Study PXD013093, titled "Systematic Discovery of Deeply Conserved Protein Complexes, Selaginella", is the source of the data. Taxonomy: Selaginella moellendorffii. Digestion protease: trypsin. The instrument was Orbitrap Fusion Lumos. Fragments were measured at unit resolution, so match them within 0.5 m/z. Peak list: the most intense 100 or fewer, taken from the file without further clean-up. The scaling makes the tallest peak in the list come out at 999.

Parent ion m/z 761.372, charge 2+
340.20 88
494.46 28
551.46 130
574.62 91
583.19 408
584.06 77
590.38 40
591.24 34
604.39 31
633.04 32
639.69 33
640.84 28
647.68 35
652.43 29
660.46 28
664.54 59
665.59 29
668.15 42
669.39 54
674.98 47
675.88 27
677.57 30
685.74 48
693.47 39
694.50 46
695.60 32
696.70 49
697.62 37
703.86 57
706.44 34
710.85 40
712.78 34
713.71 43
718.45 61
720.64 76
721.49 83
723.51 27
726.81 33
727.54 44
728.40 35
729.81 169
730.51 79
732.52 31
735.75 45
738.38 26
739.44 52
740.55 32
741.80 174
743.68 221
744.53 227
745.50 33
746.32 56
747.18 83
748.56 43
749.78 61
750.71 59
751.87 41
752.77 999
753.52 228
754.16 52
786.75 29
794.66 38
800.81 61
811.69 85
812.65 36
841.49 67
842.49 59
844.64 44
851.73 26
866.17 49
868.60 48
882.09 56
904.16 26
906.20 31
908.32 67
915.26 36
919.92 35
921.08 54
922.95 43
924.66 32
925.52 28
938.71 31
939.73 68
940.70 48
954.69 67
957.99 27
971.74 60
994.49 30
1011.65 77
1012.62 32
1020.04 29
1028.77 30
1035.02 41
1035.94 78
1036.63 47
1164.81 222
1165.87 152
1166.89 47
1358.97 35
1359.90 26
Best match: QGGDPQQM(ox)LGSFLK, 99%
Molecular formula: C65H104N18O22S | Calculated monoisotopic mass: 1520.7293 Da | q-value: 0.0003 | Taxon: Selaginella moellendorffii | Order not fixed by the main ion series: Q1-D4, P5-Q6, S11-K14
Labelled peaks: 494.46 y_4 | 551.46 y_5 +G | 664.54 y_6 +L | 811.69 y_7 +M(ox) | 939.73 y_8 +Q | 1164.81 y_10 +PQ | 340.20 b_4-H2O | 693.47 b_7-H2O | 694.50 b_7-NH3 | 841.49 b_8-NH3 | 1011.65 b_10-NH3 | 583.19 y_10++ or b_6 | 752.77 precursor-H2O++ | 665.59 y_6 13C | 812.65 y_7 13C | 940.70 y_8 13C | 1012.62 b_10-NH3 13C | 1165.87 y_10 13C